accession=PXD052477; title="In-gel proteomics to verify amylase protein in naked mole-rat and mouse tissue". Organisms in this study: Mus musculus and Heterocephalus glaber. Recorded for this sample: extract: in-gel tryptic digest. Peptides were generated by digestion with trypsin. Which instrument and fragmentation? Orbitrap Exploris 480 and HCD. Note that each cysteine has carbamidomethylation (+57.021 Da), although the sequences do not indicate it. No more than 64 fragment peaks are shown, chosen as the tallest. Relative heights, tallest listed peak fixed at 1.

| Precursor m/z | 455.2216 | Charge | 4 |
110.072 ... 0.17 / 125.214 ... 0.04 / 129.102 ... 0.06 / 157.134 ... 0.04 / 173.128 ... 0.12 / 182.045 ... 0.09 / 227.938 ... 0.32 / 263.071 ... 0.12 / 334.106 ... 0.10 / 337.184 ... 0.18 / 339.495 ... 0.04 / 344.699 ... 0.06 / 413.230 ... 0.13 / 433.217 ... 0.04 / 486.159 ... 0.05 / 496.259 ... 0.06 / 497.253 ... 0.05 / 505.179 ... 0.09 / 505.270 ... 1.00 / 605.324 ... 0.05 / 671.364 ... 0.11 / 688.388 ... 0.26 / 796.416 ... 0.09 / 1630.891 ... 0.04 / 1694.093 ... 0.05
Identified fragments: y5 688.388, y5 2+ 344.699, y6 2+ 413.230, y8 2+ 505.270, y8 3+ 337.184, y10 2+ 605.324, b2 263.071, b3 334.106, y5-NH3 671.364, y8-H2O 2+ 496.259, immonium H 110.072
Best candidate: DM[Oxidation]ASTSTVPSHPYRPR - 0.90
Formula: C76H120N24O26S; Precursor mass error: +2.6 ppm; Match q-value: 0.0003; Observed mass: 1816.857 Da